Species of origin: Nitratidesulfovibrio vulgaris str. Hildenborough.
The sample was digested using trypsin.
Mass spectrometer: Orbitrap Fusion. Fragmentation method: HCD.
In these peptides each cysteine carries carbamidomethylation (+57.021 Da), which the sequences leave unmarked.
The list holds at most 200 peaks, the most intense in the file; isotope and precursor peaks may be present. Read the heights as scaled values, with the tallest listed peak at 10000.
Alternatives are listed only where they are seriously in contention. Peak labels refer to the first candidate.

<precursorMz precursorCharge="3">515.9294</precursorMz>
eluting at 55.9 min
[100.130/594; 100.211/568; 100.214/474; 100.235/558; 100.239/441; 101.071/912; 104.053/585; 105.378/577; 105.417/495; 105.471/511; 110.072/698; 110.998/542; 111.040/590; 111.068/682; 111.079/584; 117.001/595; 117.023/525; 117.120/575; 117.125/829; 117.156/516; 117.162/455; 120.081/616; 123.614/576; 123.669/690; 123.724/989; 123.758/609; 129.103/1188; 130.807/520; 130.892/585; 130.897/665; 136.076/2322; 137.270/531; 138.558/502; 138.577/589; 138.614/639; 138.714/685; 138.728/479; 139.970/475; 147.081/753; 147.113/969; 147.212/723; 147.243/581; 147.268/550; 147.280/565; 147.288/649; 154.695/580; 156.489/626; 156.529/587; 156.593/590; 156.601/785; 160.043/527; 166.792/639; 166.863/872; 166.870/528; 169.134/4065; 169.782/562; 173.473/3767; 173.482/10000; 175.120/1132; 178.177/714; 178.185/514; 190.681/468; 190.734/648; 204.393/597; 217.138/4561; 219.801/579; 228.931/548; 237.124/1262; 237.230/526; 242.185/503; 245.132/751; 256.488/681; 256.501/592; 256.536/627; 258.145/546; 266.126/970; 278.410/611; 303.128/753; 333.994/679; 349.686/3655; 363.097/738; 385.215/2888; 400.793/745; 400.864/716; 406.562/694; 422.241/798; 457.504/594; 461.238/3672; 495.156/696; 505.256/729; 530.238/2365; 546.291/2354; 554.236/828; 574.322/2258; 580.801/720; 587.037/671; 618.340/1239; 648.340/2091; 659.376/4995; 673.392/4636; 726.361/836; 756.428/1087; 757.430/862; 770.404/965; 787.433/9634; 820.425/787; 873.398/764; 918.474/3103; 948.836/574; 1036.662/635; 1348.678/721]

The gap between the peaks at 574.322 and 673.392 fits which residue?
The interval measures 99.070 and matches valine (V), residue mass 99.068.

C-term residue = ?
Lysine [K].

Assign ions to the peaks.
101.07: imm(Q)
104.05: imm(M)
110.07: imm(H)
129.10: y1-H2O
136.08: imm(Y)
147.11: y1
237.12: a2
258.15: y2-H2O
461.24: y4
530.24: b4
574.32: y5
673.39: y6
726.36: b6
756.43: y7-CH4SO
757.43: y7-CH4SO 13C
820.43: y7
873.40: b7

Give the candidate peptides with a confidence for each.
TYHQPVM(+15.99)VIGQEK
Certainty: 0.99
Further peaks fit a co-eluting peptide: IMQLEIER (2+), giving y1 175.12, b2 245.13, y4 546.29, y5 659.38, y6 787.43, y7 918.47